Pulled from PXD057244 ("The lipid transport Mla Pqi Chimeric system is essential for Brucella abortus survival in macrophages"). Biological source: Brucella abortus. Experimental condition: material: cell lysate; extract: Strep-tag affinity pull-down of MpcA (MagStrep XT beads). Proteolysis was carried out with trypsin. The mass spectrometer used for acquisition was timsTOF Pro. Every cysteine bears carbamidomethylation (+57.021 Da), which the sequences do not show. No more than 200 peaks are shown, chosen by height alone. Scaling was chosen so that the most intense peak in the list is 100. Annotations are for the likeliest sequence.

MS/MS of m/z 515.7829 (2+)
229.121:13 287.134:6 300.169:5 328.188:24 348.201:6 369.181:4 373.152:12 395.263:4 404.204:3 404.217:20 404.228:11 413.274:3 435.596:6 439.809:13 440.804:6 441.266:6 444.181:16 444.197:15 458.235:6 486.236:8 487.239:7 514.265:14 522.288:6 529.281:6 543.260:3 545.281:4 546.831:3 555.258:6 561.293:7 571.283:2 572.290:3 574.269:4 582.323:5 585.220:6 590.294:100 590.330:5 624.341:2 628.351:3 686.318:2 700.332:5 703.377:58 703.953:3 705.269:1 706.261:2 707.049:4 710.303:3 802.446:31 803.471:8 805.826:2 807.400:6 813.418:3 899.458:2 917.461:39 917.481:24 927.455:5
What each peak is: y4 at 404.217; y5 at 590.294; y6 at 703.377; y7 at 802.446; y8 at 917.481; b2 at 229.121; b3 at 328.188; b4 at 441.266; b7 at 813.418; y5-H2O at 572.290; y5-NH3 2+ at 287.134; y8-H2O at 899.458; internal-IW at 300.169; internal-WGE at 373.152; internal-IWGE at 486.236; internal-DVIW at 514.265
Proposed peptide: IDVIWGEAK (near certain, 99%)
Chemical formula: C48H75N11O14 | Monoisotopic mass: 1029.5495 Da | Precursor error: +1.7 ppm | Explained intensity: 58% | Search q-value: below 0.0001 | Species: Brucella abortus | Measured neutral mass: 1029.551 Da | Stretches of unproven order: G6-E7, A8-K9